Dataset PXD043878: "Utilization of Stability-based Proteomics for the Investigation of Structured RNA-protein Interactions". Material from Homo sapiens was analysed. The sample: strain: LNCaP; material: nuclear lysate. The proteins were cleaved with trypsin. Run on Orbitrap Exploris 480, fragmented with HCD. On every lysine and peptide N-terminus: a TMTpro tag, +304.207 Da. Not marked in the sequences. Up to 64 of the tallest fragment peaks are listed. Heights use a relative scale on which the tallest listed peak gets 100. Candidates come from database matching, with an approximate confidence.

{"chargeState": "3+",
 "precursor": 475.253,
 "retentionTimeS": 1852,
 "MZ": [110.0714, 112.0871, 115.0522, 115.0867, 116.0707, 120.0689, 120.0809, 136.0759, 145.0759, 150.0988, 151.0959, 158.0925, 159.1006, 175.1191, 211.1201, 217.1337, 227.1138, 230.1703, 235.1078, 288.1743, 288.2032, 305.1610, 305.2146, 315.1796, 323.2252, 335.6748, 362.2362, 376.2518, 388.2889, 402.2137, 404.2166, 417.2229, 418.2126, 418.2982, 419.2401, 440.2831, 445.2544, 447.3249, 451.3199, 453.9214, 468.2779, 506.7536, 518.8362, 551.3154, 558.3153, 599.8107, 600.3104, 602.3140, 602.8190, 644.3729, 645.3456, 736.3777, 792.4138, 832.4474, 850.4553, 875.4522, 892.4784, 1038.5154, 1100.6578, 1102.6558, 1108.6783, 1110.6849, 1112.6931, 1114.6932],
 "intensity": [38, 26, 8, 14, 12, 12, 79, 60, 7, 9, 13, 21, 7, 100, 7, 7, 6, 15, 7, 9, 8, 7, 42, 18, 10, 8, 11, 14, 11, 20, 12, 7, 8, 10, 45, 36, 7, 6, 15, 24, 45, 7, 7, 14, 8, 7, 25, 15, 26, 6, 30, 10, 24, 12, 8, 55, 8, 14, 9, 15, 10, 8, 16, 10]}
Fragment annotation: y1 +R = 175.1191, y3 +PF = 419.2401, y4²⁺ +R = 288.1743, b1 +Y = 468.2779, y1-NH3 = 158.0925, y2-NH3 = 305.1610, y3-NH3 = 402.2137, y4-NH3 = 558.3153, y5-H2O = 644.3729, y5-NH3 = 645.3456, y6-NH3 = 792.4138, y7-CH4SO = 892.4784, b2-CH4SO = 551.3154, a1 = 440.2831, precursor-CH4SO³⁺ = 453.9214, internal FS = 235.1078, imm. R-NH3 = 112.0871, imm. F = 120.0809, imm. Y = 136.0759, whole tag = 305.2146
ID: YM(ox)FSRPFR, probability 99%
PTMs: oxidation on M2
Elemental formula: C60[13C]7H99N15[15N]2O15S
Intensity explained: 52%
Backbone bonds with an ion: 4 of 7
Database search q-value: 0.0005
Residues the ladder does not order: M2-S4, P6-F7